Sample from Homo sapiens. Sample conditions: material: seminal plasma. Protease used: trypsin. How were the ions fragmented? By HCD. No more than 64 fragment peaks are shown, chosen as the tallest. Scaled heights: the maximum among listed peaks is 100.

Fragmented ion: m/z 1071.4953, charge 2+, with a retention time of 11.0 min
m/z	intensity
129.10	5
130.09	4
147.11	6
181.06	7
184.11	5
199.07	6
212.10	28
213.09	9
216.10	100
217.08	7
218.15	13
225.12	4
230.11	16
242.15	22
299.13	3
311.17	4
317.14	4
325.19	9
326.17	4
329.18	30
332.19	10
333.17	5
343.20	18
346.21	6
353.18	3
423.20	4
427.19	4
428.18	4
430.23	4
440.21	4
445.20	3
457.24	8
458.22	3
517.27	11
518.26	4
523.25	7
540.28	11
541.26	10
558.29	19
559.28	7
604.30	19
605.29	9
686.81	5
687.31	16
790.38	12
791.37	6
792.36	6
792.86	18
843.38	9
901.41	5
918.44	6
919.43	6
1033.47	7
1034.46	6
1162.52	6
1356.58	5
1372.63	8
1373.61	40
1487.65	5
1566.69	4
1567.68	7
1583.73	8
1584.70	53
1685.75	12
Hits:
- SQIQTPNPNQ(+0.98)DQWSGQNAK - 85%
- SQIQTPNPNQDQ(+0.98)WSGQNAK - 10%
Positional isomers that this scan does not fully resolve.
Mods: deamidation on Q10 | Precursor mass error: -0.6 ppm | Cleavages seen: 15 of 18 | Protein match: Semenogelin-2 (SEMG2, Q02383) | Order not shown by the fragments: S1-Q2, P8-N9, G15-Q16
What each peak is for the leading candidate: 216.10 b2, 1584.70 y14, 1373.61 y12, 329.18 b3, 212.10 internal PN, 242.15 internal QI, 604.30 y6, 558.29 b5, 343.20 internal IQT, 792.86 y14^2+, 230.11 internal QT, 687.31 y12^2+, 218.15 y2, 790.38 y7, 1685.75 y15, 540.28 b5-H2O, 517.27 y5, 541.26 b5-NH3, 332.19 y3, 843.38 y15^2+, 325.19 internal IQT-H2O, 457.24 b4, 1033.47 y9, 1567.68 y14-NH3, 918.44 y8, 199.07 b2-NH3, 147.11 y1, 1162.52 y10, 901.41 y8-NH3, 1356.58 y12-NH3, 1487.65 y13, 129.10 y1-H2O, 184.11 internal PN-CO, 423.20 internal PNPN, 130.09 y1-NH3, 311.17 b3-H2O, 1566.69 y14-H2O, 440.21 b4-NH3